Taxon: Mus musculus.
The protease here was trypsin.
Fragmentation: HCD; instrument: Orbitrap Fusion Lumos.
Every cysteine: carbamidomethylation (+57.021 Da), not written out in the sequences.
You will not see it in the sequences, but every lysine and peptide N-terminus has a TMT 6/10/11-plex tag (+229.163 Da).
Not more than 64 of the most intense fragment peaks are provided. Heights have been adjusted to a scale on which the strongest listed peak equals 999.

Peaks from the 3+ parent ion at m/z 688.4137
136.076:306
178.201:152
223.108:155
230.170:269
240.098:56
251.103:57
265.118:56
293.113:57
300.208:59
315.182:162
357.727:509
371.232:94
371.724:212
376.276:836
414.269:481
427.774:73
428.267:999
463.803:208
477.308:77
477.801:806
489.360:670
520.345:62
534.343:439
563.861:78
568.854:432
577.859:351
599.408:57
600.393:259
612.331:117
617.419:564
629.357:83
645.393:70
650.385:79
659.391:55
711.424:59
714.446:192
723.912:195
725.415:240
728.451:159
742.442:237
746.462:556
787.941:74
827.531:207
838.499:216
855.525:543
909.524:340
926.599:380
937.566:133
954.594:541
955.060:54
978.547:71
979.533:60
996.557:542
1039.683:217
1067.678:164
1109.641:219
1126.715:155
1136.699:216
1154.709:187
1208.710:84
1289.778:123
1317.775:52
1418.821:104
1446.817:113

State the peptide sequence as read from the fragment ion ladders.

The precursor, m/z 688.4137 with charge state 3+, has neutral mass 2062.219 Da.

y series | from C-terminus | start H2O + H+ (19.018):
y1 376.276: +357.258 = K(+229.16)
y2 489.360: +113.084 = L/I
y3 617.419: +128.059 = Q
y4 746.462: +129.043 = E
y5 909.524: +163.062 = Y
y6 996.557: +87.033 = S
y7 1109.641: +113.084 = L/I
y8 1208.710: +99.069 = V
How far from the last y ion to MH+? 854.52 = a gap, not read here

With a proton (1.007) as the starting point, the b ladder from the N-terminus reads:
b? 629.357: +628.350 = a gap, not read here
b? 742.442: +113.085 = L/I
b? 855.525: +113.083 = L/I
b? 954.594: +99.069 = V
b? 1067.678: +113.084 = L/I
b? 1154.709: +87.031 = S
b? 1317.775: +163.066 = Y
b? 1446.817: +129.042 = E
From the final b ion to the whole peptide (MH+ minus water): 598.40 = a gap, not read here

So far the sequence reads <628.350>LLVLSYEQLK, with masses in place of the unread parts. Leu and Ile weigh the same, so both are written L.

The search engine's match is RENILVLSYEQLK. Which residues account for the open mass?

The gap of 628.350 is (+229.16)-REN, calculated 628.350.
The peptide's calculated mass is 2062.219 Da.

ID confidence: 99%
Identified fragments: 136.076 imm(Y); 223.108 SY-CO internal; 230.170 cleaved tag; 251.103 SY internal; 265.118 YE-CO internal; 293.113 YE internal; 315.182 b3++; 371.724 b4++; 376.276 y1; 428.267 b5++; 477.801 b6++; 489.360 y2; 534.343 b7++; 568.854 b8-H2O++; 577.859 b8++; 599.408 y3-H2O; 600.393 y3-NH3; 612.331 b3-NH3; 617.419 y3; 629.357 b3; 650.385 b9-H2O++; 659.391 b9++; 714.446 a4; 723.912 b10++; 725.415 b4-NH3; 728.451 y4-H2O; 742.442 b4; 746.462 y4; 787.941 b11++; 827.531 a5; 838.499 b5-NH3; 855.525 b5; 909.524 y5; 926.599 a6; 937.566 b6-NH3; 954.594 b6; 978.547 y6-H2O; 979.533 y6-NH3; 996.557 y6; 1039.683 a7; 1067.678 b7; 1109.641 y7; 1126.715 a8; 1136.699 b8-H2O; 1154.709 b8; 1208.710 y8; 1289.778 a9; 1317.775 b9; 1418.821 a10; 1446.817 b10